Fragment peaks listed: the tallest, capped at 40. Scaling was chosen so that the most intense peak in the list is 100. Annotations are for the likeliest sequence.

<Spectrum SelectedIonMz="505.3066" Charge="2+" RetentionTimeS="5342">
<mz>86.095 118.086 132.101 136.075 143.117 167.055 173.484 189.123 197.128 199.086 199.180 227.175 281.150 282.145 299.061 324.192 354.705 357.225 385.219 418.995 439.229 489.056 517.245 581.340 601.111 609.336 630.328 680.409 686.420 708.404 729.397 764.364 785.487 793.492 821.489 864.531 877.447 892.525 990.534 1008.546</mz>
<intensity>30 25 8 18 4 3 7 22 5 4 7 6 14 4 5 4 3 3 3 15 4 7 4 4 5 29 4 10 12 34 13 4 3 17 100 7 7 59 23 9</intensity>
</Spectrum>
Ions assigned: y1 at 118.09 | y2 at 189.12 | y6 at 686.42 | y7 at 785.49 | b3 at 324.19 | b5 at 609.34 | b6 at 708.40 | b6^2 at 354.71 | b7 at 821.49 | b8 at 892.53 | a2 at 197.13 | a5 at 581.34 | a6 at 680.41 | a7 at 793.49 | a8 at 864.53 | internal VER at 385.22 | Imm-L/I at 86.10
Proposed sequence: (-17.03)-QIVERVIAV - confident
Molecular formula: C46H80N12O13
Mass error: +1.8 ppm
Share of listed intensity explained: 67%
Backbone bonds with an ion: 6 of 8
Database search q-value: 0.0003
Source protein: Chromodomain-helicase-DNA-binding protein 2 (CHD2, O14647)
Protein positions: 378-386
Organism: Homo sapiens
Stretches of unproven order: Q1-I2, E4-R5

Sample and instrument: The sample analysed here came from Homo sapiens. HLA-I complexes from SK-N-MC/HLA-A*02:01 cells were immunoprecipitated (bb7.2 then w6/32) and acid-eluted. Peptides were fractionated on monolithic C18 RP-HPLC into pools, then analysed label-free on an Orbitrap Fusion. Conditions of this sample: run type: fraction series; strain: SK-N-MC expressing HLA-A*02:01; material: cells; health: Ewing sarcoma; treatment: untreated; extract: HLA class I peptides (bb7.2 immunoprecipitation); fraction: 1. Note that the peptides were measured with no protease digestion. The instrument used was Orbitrap Fusion.